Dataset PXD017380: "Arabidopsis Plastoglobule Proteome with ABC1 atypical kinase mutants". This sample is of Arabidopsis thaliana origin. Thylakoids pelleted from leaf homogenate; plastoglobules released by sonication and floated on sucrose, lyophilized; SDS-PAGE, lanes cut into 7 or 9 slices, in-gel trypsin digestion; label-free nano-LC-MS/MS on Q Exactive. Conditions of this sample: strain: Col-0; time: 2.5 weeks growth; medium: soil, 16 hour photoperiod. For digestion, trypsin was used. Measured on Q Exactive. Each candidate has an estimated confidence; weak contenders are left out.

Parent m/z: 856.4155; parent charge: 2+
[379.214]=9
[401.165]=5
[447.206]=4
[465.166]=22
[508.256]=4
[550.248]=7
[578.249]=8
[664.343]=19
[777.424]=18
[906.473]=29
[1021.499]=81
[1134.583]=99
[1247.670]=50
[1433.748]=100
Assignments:
379.214	y3 +GFR
508.256	y4 +E
664.343	y6 +GV
777.424	y7 +L
906.473	y8 +E
1021.499	y9 +D
1134.583	y10 +I
1247.670	y11 +L
1433.748	y12 +W
465.166	b3 +MM[Oxidation]W
578.249	b4 +L
401.165	b3-CH4SO
447.206	internal M[Oxidation]WL
Interpretation: MM[Oxidation]WLIDELGVEGFR, 0.55; M[Oxidation]MWLIDELGVEGFR, 0.40
Too few site-determining ions to place the modification firmly.